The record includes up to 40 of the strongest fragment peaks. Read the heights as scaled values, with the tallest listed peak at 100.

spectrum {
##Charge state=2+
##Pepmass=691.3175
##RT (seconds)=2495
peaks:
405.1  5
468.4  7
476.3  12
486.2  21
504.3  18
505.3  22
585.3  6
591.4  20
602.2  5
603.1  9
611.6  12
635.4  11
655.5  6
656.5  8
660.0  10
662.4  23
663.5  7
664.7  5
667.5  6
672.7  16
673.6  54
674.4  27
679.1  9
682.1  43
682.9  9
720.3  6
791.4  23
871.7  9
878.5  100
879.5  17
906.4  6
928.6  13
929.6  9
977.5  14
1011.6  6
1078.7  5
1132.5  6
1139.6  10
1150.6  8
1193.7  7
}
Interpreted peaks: 405.1 [b4], 476.3 [y4], 486.2 [b5-18], 504.3 [b5], 591.4 [y5 or b6], 662.4 [y6], 663.5 [y6 13C], 682.1 [precursor-18(2+)], 720.3 [b7], 791.4 [y7 or b8], 878.5 [y8], 879.5 [y8 13C], 906.4 [b9], 977.5 [y9], 1078.7 [y10], 1132.5 [b11-18], 1150.6 [b11], 1193.7 [y11]
Candidate: TSDTVSEADMLGR - 99%
Chemical formula: C54H92N16O24S | Precursor mass error: +1.0 ppm | Intensity explained: 56% | Backbone bonds with an ion: 7 of 12 | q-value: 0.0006 | Source protein: Ribonuclease R (rnr, A0A1M5QF92) | Residues the ladder does not order: T1-S2, S6-E7, A8-D9, M10-L11, G12-R13

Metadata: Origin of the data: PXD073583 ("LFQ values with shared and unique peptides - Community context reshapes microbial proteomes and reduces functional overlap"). Conditions of this sample: medium: YCFA medium. Enzyme: trypsin. Ion dissociation was performed by CID. Fragment m/z values are accurate only to about 0.5.